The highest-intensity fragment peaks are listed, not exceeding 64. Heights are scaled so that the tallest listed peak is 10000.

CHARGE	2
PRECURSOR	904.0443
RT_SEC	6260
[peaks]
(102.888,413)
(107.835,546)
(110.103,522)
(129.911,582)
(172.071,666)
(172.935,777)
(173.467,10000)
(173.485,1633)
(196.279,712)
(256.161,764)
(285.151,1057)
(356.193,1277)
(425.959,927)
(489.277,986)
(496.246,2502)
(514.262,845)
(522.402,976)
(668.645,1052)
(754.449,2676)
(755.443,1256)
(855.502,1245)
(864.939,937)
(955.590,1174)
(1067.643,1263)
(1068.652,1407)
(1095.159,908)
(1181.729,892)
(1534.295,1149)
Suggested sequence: [+43.0058]-QLATGLLLVTGPLVVNR
Certainty: tentative
Lower-ranked matches: none
Annotation: y7 at 754.449, y8 +T at 855.502, y10 +LV at 1067.643, b1 +[+43.0058]-Q at 172.071, b2 +L at 285.151, b3 +A at 356.193, b5 +TG at 514.262, b5-H2O at 496.246, y10 13C at 1068.652

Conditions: Sample source (organism): Labeo rohita. Conditions of this sample: material: intestine tissue; treatment: vehicle (PBS injection); time: 48 hours post infection. Enzyme used for proteolysis: trypsin. The instrument in this experiment was Orbitrap Fusion; ions were fragmented by HCD.